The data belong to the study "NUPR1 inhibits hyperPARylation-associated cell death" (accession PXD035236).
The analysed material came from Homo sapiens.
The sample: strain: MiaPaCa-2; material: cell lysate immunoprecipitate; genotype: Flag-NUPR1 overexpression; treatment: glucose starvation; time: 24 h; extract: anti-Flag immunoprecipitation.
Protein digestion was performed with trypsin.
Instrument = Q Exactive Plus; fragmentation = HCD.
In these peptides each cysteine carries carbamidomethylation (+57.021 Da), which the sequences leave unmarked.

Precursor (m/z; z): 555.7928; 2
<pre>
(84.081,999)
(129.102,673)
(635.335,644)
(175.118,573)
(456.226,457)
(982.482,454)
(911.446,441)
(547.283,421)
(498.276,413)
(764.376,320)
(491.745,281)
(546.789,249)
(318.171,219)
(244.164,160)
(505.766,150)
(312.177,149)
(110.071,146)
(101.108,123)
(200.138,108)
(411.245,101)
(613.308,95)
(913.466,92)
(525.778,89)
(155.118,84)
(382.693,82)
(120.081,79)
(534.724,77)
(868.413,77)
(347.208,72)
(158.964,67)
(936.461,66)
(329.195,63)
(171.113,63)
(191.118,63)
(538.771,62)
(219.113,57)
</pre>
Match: KAFEHSVHR
Estimated confidence: confident
Mods: none
Precursor error: -1.8 ppm
Matched intensity: 81%
Bond coverage: 8 of 8
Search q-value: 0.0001
From protein: 5'-nucleotidase (NT5E, P21589)
Residues: 433-441
Organism: Homo sapiens
Measured neutral mass: 1109.571 Da
Peak annotations:
84.081	imm K-NH3
101.108	a1
110.071	imm H
120.081	imm F
175.118	y1
191.118	int(AF-CO)
200.138	b2
219.113	int(AF)
312.177	y2
318.171	y5++
329.195	b3-H2O
347.208	b3
382.693	y6++
411.245	y3
456.226	y7++
491.745	y8++
498.276	y4
546.789	precursor-H2O++
547.283	precursor-NH3++
613.308	b5
635.335	y5
764.376	y6
911.446	y7
936.461	b8
982.482	y8